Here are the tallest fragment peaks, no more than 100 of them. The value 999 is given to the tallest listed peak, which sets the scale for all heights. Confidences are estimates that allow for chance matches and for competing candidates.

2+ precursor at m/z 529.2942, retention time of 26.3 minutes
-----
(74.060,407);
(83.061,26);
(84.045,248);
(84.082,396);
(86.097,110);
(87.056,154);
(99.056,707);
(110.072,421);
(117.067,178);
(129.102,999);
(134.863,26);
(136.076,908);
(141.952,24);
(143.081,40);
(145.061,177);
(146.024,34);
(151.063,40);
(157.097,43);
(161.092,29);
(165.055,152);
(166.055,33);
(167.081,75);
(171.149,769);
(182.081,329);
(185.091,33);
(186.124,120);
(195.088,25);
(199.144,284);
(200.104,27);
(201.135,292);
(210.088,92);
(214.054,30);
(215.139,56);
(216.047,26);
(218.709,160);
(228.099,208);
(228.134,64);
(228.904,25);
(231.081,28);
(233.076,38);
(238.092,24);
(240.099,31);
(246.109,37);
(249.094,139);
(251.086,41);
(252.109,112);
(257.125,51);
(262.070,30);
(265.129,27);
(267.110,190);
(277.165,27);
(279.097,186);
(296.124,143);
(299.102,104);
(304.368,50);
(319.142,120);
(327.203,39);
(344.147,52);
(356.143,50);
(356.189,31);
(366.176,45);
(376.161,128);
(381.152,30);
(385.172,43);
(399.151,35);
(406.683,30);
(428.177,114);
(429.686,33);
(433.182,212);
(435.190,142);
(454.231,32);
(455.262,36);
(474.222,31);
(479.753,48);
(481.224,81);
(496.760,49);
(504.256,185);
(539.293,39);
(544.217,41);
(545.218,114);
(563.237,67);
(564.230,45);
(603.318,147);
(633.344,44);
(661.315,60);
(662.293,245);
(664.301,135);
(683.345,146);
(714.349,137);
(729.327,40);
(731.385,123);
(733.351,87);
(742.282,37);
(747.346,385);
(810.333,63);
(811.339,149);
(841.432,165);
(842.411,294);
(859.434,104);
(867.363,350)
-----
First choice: VVQQVKGHY
Confidence: high
Chemical formula: C48H76N14O13; Calculated mass: 1056.5716 Da; Precursor mass error: +2.1 ppm; Backbone bonds with an ion: 8 of 8; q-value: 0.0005; Order taken from the database: none
Labelled peaks: {"136.076": "imm(Y)", "171.149": "a2", "110.072": "imm(H)", "84.082": "imm(K-NH3)", "182.081": "y1", "842.411": "y7-NH3", "199.144": "b2", "84.045": "imm(Q-NH3)", "504.256": "y4", "603.318": "y5", "714.349": "y6-NH3", "376.161": "y3", "731.385": "y6", "319.142": "y2", "859.434": "y7", "479.753": "y8 2+", "327.203": "b3", "455.262": "b4", "356.189": "internal-VQQ"}

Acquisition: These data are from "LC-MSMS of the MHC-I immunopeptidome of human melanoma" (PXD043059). Sample origin: Homo sapiens. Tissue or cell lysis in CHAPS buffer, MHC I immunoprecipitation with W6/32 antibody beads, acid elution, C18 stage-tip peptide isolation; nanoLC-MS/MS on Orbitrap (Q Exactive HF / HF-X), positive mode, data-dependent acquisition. Conditions of this sample: extract: MHC class I immunoprecipitated peptides. The peptides were measured without protease digestion.